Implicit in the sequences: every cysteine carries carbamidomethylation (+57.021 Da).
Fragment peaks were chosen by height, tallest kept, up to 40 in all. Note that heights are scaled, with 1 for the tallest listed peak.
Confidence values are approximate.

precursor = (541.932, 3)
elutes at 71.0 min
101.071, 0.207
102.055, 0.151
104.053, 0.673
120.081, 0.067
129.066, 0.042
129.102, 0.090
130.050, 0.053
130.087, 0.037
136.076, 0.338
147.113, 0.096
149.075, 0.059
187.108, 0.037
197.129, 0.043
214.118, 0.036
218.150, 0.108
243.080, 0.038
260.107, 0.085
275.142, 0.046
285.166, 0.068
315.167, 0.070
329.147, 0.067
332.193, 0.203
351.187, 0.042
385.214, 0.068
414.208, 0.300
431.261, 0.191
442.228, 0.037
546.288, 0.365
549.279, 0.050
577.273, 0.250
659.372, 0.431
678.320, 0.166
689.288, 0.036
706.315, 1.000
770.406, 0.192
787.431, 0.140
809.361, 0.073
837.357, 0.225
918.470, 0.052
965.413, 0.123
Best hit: RQEYEMQLDVNAK
Match probability: 0.99
PTMs: none | Share of listed intensity explained: 93% | Bond coverage: 11 of 12 | Protein: Alpha-2-macroglobulin-P (A2m, Q6GQT1) | Residues: 319-331 | Precursor neutral mass: 1622.774 Da | Order taken from the database: R1-Q2
Matched peaks: 101.071 Imm-Q, 102.055 Imm-E, 104.053 Imm-M, 129.102 y1-H2O, 130.087 y1-NH3, 136.076 Imm-Y, 147.113 y1, 214.118 internal-VN, 218.150 y2, 260.107 internal-MQ, 285.166 b2, 315.167 y3-NH3, 329.147 internal-DVN, 332.193 y3, 385.214 y7-H2O++, 414.208 b3, 431.261 y4, 442.228 internal-LDVN, 546.288 y5, 549.279 a4, 577.273 b4, 659.372 y6, 678.320 a5, 689.288 b5-NH3, 706.315 b5, 770.406 y7-NH3, 787.431 y7, 809.361 a6, 837.357 b6, 918.470 y8, 965.413 b7

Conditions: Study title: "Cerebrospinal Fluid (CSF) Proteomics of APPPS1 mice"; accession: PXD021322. Species: Mus musculus. Protein cleavage by trypsin. Run on Q Exactive, fragmented with HCD.